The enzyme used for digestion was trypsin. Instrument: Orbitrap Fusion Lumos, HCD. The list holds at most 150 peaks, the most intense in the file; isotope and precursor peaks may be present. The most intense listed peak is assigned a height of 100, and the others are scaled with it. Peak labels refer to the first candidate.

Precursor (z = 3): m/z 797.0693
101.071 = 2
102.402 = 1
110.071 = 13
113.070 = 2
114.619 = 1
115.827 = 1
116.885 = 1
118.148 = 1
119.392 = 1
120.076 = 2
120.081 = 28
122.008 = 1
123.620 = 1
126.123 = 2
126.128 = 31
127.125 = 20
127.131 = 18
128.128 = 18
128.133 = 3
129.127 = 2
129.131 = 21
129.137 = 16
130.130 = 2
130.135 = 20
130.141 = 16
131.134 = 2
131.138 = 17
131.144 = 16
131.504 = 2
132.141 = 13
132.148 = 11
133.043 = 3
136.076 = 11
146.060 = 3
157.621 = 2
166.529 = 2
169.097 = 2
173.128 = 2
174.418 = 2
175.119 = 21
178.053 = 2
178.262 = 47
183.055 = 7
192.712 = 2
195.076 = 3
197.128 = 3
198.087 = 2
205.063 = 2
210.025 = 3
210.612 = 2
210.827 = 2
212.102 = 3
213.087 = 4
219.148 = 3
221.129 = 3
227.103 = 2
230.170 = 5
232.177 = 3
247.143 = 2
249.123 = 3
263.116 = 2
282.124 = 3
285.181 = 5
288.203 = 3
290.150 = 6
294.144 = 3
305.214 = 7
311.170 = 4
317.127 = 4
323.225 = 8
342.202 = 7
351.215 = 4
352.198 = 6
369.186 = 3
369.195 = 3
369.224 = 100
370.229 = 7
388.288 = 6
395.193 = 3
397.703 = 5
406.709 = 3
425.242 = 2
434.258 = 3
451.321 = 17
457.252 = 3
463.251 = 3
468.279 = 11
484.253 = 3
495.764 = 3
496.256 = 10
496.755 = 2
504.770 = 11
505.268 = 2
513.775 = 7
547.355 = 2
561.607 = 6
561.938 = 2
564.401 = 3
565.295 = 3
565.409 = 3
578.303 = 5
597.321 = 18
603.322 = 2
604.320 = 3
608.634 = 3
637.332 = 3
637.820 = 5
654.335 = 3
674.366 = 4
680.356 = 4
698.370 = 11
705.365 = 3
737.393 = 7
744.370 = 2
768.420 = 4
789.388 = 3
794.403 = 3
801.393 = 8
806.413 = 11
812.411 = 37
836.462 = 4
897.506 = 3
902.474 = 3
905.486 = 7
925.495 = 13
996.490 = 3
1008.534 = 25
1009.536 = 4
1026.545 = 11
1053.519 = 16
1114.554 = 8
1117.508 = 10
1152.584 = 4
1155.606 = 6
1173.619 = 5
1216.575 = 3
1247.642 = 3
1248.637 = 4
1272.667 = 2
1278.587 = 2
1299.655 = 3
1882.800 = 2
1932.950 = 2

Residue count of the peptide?
It has 18 residues.

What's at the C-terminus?
R = arginine.

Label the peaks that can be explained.
175.12 (y1 +R) | 369.22 (y3 +PP) | 484.25 (y4 +D) | 744.37 (y6 +M[+15.9949]L) | 801.39 (y7 +G) | 1117.51 (y10 +GC[+57.0215]V) | 1216.58 (y11 +V) | 789.39 (y14++ +LTF) | 468.28 (b1 +[+304.2071]-Y) | 597.32 (b2 +E) | 698.37 (b3 +T) | 812.41 (b4 +N) | 925.50 (b5 +L) | 1026.55 (b6 +T) | 1173.62 (b7 +F) | 1272.67 (b8 +V) | 351.22 (y3-H2O) | 352.20 (y3-NH3) | 737.39 (y7-CH4SO) | 836.46 (y8-CH4SO) | 996.49 (y9-CH4SO) | 1053.52 (y10-CH4SO) | 1152.58 (y11-CH4SO) | 1299.66 (y12-CH4SO) | 680.36 (b3-H2O) | 794.40 (b4-H2O) | 1008.53 (b6-H2O) | 1155.61 (b7-H2O) | 897.51 (a5) | 205.06 (GM[+15.9949] internal) | 213.09 (DP internal) | 219.15 (FV-CO internal) | 221.13 (TF-CO internal) | 247.14 (FV internal) | 249.12 (TF internal) | 317.13 (VGC[+57.0215] internal) | 120.08 (immonium F) | 133.04 (immonium C(cam)) | 136.08 (immonium Y) | 305.21 (tag ion) | 126.12 (reporter ion) | 126.13 (reporter ion) | 127.13 (reporter ion) | 127.13 (reporter ion) | 128.13 (reporter ion) | 128.13 (reporter ion) | 129.13 (reporter ion) | 129.13 (reporter ion) | 129.14 (reporter ion) | 130.13 (reporter ion) | 130.14 (reporter ion) | 130.14 (reporter ion) | 131.13 (reporter ion) | 131.14 (reporter ion) | 131.14 (reporter ion) | 132.14 (reporter ion) | 132.15 (reporter ion) | 370.23 (y3 isotope) | 1009.54 (b6-H2O isotope)

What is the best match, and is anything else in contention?
* [+304.2071]-YETNLTFVGC[+57.0215]VGM[+15.9949]LDPPR | 0.99